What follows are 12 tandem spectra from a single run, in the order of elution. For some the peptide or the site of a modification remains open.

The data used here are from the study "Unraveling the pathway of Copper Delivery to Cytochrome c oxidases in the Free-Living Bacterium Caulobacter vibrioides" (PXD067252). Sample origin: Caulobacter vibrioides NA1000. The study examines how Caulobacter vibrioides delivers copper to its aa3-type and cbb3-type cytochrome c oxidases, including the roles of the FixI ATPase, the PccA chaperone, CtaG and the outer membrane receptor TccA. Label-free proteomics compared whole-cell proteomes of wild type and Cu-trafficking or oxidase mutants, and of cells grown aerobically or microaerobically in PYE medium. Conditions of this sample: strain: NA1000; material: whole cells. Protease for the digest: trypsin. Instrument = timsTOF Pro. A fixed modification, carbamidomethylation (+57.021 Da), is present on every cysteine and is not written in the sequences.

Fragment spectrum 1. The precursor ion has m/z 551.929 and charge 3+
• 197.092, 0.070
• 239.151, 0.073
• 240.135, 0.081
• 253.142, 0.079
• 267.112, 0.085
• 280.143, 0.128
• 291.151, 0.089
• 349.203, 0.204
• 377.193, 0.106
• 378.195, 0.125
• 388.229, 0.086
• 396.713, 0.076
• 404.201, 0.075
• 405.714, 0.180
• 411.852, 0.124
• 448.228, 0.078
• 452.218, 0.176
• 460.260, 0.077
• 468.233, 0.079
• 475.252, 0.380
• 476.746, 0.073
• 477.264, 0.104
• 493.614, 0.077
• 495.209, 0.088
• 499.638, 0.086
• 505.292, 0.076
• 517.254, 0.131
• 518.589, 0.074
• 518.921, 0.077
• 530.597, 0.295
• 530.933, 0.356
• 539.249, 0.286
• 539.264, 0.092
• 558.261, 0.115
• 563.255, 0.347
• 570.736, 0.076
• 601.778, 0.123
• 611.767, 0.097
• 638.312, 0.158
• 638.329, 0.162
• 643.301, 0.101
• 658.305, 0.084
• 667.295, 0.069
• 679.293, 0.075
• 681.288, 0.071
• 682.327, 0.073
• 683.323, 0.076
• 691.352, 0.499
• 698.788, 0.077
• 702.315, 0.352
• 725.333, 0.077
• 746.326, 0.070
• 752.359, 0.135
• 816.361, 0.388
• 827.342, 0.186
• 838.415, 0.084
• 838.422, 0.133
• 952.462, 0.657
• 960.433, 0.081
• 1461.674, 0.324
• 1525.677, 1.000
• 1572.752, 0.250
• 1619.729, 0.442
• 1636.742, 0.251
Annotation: y4+ = 452.218, y5+ +S = 539.249, y6+ +Y = 702.315, y7+ +N = 816.361, y12++ = 679.293, y14+ +PA = 1525.677, b5+ = 505.292, b7+ +AD = 691.352, b8+ +F = 838.422, b9+ +N = 952.462, b10++ +Y = 558.261, b11++ +S = 601.778, y5-CH4SO+ = 475.252, y6-CH4SO+ = 638.312, y7-CH4SO+ = 752.359, y14-CH4SO+ = 1461.674, b12-H2O++ = 643.301, prec-CH4SO+++ = 530.597, internal-PAA = 240.135, internal-AAH = 280.143, internal-PAAH = 377.193, internal-PAAHA = 448.228, internal-PAAHAD = 563.255, prec-CH4SO+++ iso1 = 530.933
Match: KPAAHADFNYSTGM(ox)K
Conf.: very high, 99%
Other candidates: none
Taxon: Caulobacter vibrioides

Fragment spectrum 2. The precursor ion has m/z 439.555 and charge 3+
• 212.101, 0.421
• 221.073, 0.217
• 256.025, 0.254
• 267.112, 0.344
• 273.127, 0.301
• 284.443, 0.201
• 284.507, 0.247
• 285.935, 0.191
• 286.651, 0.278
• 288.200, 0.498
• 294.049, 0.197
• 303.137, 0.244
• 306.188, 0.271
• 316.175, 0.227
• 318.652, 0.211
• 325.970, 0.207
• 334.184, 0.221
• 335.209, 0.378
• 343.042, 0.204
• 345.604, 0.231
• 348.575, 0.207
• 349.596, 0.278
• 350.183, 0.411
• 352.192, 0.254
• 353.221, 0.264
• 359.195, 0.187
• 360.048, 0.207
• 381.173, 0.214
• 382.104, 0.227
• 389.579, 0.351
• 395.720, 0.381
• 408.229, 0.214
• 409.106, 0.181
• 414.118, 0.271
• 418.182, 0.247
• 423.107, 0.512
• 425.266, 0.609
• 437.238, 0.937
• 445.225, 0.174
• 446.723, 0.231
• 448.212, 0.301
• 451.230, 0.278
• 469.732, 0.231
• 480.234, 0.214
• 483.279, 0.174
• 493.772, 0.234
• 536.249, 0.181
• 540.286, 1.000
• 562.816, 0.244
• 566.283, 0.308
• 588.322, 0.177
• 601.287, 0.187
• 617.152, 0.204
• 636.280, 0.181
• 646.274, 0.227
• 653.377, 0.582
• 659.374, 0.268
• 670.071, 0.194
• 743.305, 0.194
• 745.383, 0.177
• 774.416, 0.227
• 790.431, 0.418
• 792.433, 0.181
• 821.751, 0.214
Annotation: y2+ +LR = 288.200, y3+ +H = 425.266, y4+ +D = 540.286, y5+ +L = 653.377, y6+ +H = 790.431, y6++ = 395.720, b2+ +EH = 267.112, y3-NH3+ = 408.229, b5-H2O+ = 646.274, a3+ = 352.192
Match: EHLM(ox)HLDHLR
Conf.: very high, 99%
Other candidates: none
Taxon: Caulobacter vibrioides

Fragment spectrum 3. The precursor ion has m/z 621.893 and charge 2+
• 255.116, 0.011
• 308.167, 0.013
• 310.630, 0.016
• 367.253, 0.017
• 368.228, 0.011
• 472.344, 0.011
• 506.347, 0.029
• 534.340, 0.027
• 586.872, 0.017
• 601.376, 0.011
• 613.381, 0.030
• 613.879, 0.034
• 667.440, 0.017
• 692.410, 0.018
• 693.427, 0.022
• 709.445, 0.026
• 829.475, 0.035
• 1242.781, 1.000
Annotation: y6+ = 709.445, b5+ = 534.340, y3-NH3+ = 368.228, y6-NH3+ = 692.410, y7-NH3+ = 829.475, a5+ = 506.347, prec-NH3++ = 613.381, prec+ = 1242.781, prec-NH3++ iso1 = 613.879
Match: ALVIHPARPLR
Conf.: low, 60%
Other candidates: none

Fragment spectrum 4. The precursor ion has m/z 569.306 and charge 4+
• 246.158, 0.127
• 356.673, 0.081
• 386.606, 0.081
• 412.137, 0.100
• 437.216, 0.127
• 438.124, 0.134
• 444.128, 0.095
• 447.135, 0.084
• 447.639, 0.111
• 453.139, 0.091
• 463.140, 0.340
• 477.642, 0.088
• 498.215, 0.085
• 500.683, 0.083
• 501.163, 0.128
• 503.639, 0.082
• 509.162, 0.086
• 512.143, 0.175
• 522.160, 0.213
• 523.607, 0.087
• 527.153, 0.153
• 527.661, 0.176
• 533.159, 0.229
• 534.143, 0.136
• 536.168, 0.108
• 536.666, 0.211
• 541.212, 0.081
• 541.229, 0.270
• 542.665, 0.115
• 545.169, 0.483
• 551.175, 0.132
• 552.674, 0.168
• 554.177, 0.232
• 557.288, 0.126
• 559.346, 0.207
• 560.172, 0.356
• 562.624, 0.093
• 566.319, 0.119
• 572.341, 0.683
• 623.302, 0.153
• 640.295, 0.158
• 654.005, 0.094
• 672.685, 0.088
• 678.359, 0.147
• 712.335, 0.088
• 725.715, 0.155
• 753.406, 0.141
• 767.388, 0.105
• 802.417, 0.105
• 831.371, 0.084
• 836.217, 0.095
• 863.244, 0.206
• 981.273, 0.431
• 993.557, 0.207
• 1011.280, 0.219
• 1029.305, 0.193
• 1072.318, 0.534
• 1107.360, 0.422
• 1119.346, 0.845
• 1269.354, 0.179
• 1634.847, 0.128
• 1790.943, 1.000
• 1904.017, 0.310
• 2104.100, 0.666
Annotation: y5+ = 572.341, y13++ = 753.406, y14+ +E = 1634.847, y16+ +GV = 1790.943, y17+ +L = 1904.017, y18+++ +E = 678.359, y19+ +A = 2104.100, y20+++ +A = 725.715
Match: VAAELGVEHRPVIESDPEKAK
Conf.: high, 90%
Other candidates: none
Taxon: Caulobacter vibrioides

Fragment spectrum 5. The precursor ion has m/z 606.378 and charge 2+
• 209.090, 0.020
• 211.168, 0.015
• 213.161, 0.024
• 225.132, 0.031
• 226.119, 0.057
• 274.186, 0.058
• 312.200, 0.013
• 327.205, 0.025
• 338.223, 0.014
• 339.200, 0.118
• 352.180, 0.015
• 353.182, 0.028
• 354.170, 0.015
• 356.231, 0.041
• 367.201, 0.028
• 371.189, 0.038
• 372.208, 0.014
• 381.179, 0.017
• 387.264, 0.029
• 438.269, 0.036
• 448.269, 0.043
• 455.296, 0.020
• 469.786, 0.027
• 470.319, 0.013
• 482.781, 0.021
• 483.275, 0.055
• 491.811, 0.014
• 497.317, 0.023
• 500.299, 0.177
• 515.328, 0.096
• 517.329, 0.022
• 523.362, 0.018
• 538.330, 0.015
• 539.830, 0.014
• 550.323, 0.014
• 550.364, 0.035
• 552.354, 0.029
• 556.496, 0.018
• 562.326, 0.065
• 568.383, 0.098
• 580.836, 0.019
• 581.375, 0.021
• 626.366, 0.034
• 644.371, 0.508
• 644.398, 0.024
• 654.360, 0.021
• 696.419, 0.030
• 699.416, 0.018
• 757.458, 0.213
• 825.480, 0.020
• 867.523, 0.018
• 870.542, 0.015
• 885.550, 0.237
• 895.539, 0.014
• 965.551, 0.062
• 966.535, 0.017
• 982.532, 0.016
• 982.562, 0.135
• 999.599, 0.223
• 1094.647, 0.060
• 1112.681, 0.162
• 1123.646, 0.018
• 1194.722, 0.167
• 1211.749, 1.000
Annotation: y2+ +VR = 274.186, y3+ +I = 387.264, y4+ +Q = 515.328, y5+ +E = 644.371, y6+ +I = 757.458, y7+ +K = 885.550, y8+ +N = 999.599, y8++ = 500.299, y9+ +L = 1112.681, b2+ +VL = 213.161, b3+ +N = 327.205, b4+ +K = 455.296, b5+ +I = 568.383, b7+ +EQ = 825.480, b8++ +I = 469.786, y4-H2O+ = 497.317, y5-H2O+ = 626.366, y8-NH3+ = 982.562, y9-H2O+ = 1094.647, b4-NH3+ = 438.269, b5-H2O+ = 550.364, prec+ = 1211.749, internal-IEQ-H2O = 353.182, internal-LNK = 356.231, internal-IEQ = 371.189
Match: VLNKIEQIVR
Conf.: very high, 99%
Other candidates: none
Taxon: Caulobacter vibrioides

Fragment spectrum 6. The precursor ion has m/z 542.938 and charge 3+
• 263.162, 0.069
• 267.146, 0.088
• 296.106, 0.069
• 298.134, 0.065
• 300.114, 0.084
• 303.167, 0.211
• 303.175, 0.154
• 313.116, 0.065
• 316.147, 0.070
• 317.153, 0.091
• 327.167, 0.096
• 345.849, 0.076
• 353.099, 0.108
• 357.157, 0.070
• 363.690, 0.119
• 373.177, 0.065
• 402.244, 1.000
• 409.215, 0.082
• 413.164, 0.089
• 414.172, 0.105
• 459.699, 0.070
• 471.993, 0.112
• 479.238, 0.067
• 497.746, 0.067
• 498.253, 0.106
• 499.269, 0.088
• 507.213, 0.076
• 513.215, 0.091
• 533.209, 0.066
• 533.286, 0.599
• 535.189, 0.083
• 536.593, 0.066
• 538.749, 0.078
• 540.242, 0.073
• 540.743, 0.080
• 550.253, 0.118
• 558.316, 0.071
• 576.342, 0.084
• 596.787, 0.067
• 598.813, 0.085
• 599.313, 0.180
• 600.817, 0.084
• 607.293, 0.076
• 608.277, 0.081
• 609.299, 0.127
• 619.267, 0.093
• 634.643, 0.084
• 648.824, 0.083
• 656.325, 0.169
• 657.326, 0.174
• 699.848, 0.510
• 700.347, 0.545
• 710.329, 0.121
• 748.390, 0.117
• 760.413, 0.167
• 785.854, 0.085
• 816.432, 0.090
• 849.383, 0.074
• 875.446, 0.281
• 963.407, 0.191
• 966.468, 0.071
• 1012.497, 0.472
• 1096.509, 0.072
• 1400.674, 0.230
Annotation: y3+ +AGR = 303.175, y4+ +V = 402.244, y5+ +M = 533.286, y5++ = 267.146, y7+ +NL = 760.413, y8+ +D = 875.446, y9+ +H = 1012.497, y11++ +LA = 598.813, y12++ +D = 656.325, y13++ +S = 699.848, b3+ +EVS = 316.147, y9-H2O++ = 497.746, b3-H2O+ = 298.134, b4-H2O+ = 413.164, b8-H2O+ = 849.383, b9-H2O+ = 963.407, b10-H2O++ = 538.749, y13++ iso1 = 700.347
Match: EVSDLAHDNLMVAGR
Conf.: very high, 99%
Other candidates: none
Taxon: Caulobacter vibrioides

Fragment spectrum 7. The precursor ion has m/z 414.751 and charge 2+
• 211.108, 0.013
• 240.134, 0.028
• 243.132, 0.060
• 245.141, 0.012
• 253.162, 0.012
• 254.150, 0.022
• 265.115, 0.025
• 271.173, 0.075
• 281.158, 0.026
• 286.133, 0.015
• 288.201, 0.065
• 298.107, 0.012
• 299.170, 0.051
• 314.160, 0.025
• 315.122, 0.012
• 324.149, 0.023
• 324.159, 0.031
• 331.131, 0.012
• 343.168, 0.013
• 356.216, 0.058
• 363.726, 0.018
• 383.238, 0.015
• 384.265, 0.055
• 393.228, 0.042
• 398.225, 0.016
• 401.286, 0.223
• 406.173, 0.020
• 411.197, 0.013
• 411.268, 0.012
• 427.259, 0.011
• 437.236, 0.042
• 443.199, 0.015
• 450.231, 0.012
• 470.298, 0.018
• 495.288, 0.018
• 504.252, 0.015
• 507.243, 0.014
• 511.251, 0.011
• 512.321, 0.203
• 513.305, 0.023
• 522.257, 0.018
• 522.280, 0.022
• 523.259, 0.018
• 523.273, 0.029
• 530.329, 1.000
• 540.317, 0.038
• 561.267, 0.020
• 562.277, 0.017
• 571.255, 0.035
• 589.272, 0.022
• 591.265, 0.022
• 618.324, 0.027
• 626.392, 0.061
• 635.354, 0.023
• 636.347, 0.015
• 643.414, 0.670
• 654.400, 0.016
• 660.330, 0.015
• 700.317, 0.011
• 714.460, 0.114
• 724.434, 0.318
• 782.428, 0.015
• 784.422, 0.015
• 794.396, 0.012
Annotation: y2+ +LR = 288.201, y3+ +L = 401.286, y4+ +E = 530.329, y5+ +I = 643.414, y6+ +A = 714.460, b3+ +NAI = 299.170, y3-NH3+ = 384.265, y4-H2O+ = 512.321, y4-NH3+ = 513.305, y5-NH3+ = 626.392, b3-H2O+ = 281.158, a3+ = 271.173, internal-IE = 243.132, internal-IEL = 356.216
Match: NAIELLR
Conf.: very high, 99%
Other candidates: none
Taxon: Caulobacter vibrioides

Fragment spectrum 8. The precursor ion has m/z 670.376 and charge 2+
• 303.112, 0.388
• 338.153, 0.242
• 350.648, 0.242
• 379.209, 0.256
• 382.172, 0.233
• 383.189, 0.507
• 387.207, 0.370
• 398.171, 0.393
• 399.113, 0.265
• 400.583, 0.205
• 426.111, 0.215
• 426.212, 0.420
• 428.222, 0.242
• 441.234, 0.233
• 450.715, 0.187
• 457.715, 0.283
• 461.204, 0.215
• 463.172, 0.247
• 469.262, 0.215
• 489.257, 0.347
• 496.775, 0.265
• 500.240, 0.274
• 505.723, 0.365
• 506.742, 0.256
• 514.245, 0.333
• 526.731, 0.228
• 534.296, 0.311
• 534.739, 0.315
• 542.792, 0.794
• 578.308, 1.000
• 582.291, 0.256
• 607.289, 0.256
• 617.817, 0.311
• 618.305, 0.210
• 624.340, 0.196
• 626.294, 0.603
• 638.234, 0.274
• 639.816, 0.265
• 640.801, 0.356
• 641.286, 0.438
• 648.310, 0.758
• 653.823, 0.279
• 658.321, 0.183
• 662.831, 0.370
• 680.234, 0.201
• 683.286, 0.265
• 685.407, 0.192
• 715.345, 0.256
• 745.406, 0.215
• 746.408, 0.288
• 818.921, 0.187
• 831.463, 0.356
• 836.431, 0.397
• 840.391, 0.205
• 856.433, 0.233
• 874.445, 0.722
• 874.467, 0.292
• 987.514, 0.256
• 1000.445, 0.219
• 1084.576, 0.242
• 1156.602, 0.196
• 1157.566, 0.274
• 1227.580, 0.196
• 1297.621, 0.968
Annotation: y7+ = 745.406, y8+ +E = 874.445, y9+ +I = 987.514, y10+ +P = 1084.576, y10++ = 542.792, y11++ +A = 578.308, y8-H2O+ = 856.433
Match: ALAPIEGAVGQWK
Conf.: high, 90%
Other candidates: none
Taxon: Caulobacter vibrioides

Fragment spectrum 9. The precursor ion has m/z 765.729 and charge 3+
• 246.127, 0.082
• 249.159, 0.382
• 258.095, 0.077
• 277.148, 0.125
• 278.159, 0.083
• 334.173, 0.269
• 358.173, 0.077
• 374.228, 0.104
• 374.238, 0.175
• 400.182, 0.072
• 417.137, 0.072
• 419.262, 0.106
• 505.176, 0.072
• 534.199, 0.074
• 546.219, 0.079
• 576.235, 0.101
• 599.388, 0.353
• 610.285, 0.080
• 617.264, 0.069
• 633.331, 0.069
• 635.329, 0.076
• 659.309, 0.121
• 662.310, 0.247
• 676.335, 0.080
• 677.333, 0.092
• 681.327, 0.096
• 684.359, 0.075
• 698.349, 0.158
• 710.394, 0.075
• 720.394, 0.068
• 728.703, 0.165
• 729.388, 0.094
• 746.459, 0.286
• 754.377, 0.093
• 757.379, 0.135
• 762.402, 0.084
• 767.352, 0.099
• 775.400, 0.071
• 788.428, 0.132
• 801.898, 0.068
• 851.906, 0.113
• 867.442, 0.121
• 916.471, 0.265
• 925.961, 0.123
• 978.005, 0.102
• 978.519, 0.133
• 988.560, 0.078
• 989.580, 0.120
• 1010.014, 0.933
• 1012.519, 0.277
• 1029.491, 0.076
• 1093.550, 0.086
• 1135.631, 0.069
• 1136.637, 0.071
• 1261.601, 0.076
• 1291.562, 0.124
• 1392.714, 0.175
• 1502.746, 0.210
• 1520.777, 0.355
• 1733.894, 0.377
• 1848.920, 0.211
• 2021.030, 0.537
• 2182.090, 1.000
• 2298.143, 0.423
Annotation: y4+ = 374.238, y6+ +PK = 599.388, y7+ +F = 746.459, y10+ +M(ox)LE = 1135.631, y13+ +AGE = 1392.714, y14+ +Q = 1520.777, y16+ +NV = 1733.894, y16++ = 867.442, y17+ +D = 1848.920, y19++ +GL = 1010.014, y20+ +Y = 2182.090, b3+ +IYG = 334.173, b6+ +LDN = 676.335, b7+ +V = 775.400, b6-NH3+ = 659.309, b7-H2O+ = 757.379, a2+ = 249.159, internal-GLDN = 400.182, y10+ iso1 = 1136.637
Match: IYGLDNVQAGEM(ox)LEFPKAGVK
Conf.: very high, 99%
Other candidates: none
Taxon: Caulobacter vibrioides

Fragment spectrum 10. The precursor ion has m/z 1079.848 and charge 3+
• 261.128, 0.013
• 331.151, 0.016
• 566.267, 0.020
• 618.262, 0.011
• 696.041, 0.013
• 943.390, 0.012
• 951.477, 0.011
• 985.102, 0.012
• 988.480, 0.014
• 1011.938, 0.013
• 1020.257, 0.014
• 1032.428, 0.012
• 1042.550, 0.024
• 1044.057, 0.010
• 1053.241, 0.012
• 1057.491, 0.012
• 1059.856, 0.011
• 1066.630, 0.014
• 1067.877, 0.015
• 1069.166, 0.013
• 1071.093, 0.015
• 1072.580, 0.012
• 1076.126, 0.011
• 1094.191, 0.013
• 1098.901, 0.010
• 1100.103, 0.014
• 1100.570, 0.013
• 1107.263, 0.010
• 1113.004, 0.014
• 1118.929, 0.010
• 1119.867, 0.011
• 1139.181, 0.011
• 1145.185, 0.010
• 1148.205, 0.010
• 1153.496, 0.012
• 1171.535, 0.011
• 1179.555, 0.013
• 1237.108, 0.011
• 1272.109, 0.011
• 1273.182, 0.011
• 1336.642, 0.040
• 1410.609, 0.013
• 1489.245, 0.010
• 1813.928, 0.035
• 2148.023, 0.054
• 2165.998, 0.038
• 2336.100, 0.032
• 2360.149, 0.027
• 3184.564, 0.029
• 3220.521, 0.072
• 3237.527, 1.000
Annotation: y11+ = 1072.580, y18+ = 1813.928, y25++ = 1272.109, y26++ +E = 1336.642, b2+ +M(ox)I = 261.128, b5+ +SAF = 566.267, b20+ = 2165.998, b22+ +GL = 2336.100
Match: M(ox)ISAFEANCDGLVGPTHSYVGLSPGNLASTR
Conf.: low, 60%
Other candidates: none

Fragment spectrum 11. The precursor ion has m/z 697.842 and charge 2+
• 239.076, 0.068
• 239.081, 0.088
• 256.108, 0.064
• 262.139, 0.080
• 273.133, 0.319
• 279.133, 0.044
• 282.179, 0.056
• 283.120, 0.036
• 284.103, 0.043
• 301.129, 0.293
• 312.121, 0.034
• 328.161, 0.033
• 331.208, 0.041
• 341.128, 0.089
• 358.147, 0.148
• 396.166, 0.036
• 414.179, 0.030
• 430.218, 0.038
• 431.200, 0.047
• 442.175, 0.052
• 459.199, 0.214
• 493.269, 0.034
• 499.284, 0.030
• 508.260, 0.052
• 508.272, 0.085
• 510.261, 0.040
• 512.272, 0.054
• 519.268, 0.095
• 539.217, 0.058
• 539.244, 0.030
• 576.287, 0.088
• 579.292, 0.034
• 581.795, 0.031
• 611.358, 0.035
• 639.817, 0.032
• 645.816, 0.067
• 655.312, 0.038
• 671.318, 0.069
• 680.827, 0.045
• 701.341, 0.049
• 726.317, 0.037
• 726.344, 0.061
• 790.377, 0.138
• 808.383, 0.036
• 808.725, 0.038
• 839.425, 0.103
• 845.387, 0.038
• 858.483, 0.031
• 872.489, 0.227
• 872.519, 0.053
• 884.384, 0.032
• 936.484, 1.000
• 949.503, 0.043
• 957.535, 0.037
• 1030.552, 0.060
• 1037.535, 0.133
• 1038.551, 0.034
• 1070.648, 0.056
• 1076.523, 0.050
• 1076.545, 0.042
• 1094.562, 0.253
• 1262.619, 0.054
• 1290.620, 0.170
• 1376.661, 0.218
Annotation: y2+ +DK = 262.139, y4+ +FV = 508.272, y5+ +M(ox) = 655.312, y6+ +A = 726.344, y7+ +L = 839.425, y8+ +P = 936.484, y9+ +T = 1037.535, y9++ = 519.268, y10+ +G = 1094.562, b2+ +NW = 301.129, b3+ +G = 358.147, b4+ +T = 459.199, y8-CH4SO+ = 872.489, y9-H2O++ = 510.261, y10-CH4SO+ = 1030.552, y10-H2O+ = 1076.545, y11-H2O+ = 1262.619, b2-H2O+ = 283.120, b2-NH3+ = 284.103, b3-NH3+ = 341.128, b4-NH3+ = 442.175, b5-NH3+ = 539.217, a2+ = 273.133, a4+ = 431.200, internal-PLA = 282.179, internal-PLAM(ox)F = 576.287
Match: NWGTPLAM(ox)FVDK
Conf.: very high, 99%
Other candidates: none
Taxon: Caulobacter vibrioides

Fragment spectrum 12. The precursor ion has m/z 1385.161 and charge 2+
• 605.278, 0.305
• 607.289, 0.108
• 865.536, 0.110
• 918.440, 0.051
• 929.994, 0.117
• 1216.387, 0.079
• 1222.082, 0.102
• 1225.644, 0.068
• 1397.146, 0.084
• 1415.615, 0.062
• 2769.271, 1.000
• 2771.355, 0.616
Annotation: y6+ = 605.278, y9+ +AEI = 918.440, y12+ +PLP = 1225.644, b12+ = 1415.615, prec+ = 2769.271
Match: DEQLAQQREDAMEPLPAEIALSDAE
Conf.: low, 60%
Other candidates: none